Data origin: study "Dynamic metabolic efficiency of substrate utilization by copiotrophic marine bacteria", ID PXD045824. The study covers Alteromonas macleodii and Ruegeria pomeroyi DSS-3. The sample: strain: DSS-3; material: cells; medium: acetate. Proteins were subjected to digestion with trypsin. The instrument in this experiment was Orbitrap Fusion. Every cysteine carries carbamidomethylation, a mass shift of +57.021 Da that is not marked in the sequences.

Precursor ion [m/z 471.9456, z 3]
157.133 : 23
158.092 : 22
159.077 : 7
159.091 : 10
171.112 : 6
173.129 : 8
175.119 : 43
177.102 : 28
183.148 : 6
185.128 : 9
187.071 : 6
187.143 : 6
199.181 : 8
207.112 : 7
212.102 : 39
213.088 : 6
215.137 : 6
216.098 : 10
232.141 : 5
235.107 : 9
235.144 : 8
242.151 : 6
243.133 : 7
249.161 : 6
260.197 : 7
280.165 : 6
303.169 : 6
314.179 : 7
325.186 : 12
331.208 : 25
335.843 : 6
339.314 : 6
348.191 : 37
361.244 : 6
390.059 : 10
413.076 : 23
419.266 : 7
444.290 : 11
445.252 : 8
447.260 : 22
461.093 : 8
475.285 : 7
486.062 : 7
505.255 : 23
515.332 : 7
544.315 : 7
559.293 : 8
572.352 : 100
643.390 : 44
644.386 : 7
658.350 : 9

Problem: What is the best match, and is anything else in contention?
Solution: LAYVPNIAGALVGR
Certainty: near certain, 99%

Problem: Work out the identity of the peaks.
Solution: [(572.35, "y6"), (643.39, "y7"), (175.12, "y1"), (212.10, "int PN"), (348.19, "b3"), (331.21, "y3"), (157.13, "a2"), (158.09, "y1-17"), (447.26, "b4"), (325.19, "int PNI"), (444.29, "y4"), (658.35, "b6"), (185.13, "b2"), (235.11, "int AY"), (207.11, "int AY-28"), (314.18, "y3-17"), (544.32, "b5"), (515.33, "y5"), (419.27, "a4"), (242.15, "int IAG"), (232.14, "y2")]

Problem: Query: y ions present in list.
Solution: y1, y2, y3, y4, y5, y6 and y7.

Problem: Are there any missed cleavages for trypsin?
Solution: The peptide contains none.